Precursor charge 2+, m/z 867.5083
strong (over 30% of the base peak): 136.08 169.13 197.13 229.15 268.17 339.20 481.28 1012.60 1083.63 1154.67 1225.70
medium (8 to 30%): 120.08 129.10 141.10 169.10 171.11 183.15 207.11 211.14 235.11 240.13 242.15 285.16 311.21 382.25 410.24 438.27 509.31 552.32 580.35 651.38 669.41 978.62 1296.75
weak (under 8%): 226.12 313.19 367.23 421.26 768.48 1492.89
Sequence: VAAPVAAAAPVFAARAAPI - near certain
Molecular formula: C81H132N22O20 | Theoretical neutral mass: 1732.9988 Da | Precursor error: +1.9 ppm | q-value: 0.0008 | Source protein: Larval cuticle protein A2B (HERILL_LOCUS6310, A0A7R8YT67) | Neutral mass: 1733.002 Da | Stretches of unproven order: V1-A2, P10-F12, A13-A17, P18-I19
Ions assigned: 120.08 [F immonium]; 141.10 [int(AP-CO)]; 169.10 [int(AP)]; 169.13 [int(PV-CO)]; 171.11 [b2]; 197.13 [int(PV)]; 211.14 [y2-H2O]; 229.15 [y2]; 240.13 [int(AAP)]; 242.15 [b3]; 268.17 [int(APV)]; 285.16 [int(AAAA)]; 311.21 [a4]; 313.19 [int(VAAA)]; 339.20 [b4]; 410.24 [int(PVAAA)]; 438.27 [b5]; 481.28 [int(PVAAAA)]; 509.31 [b6]; 580.35 [b7]; 651.38 [b8]; 669.41 [y7]; 1012.60 [y10]; 1083.63 [y11]; 1154.67 [y12]; 1225.70 [y13]; 1296.75 [y14]

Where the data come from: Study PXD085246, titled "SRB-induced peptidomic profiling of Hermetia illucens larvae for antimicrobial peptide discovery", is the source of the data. Sampled organism(s): Hermetia illucens. Sample conditions: material: whole larvae; time: fifth-instar larvae, 24 h after challenge; treatment: untreated control; extract: 8 M urea lysate, ultrafiltration filtrate (peptides). The spectra come from peptides that were not subjected to protease digestion. Fragmentation: HCD; instrument: Q Exactive HF-X.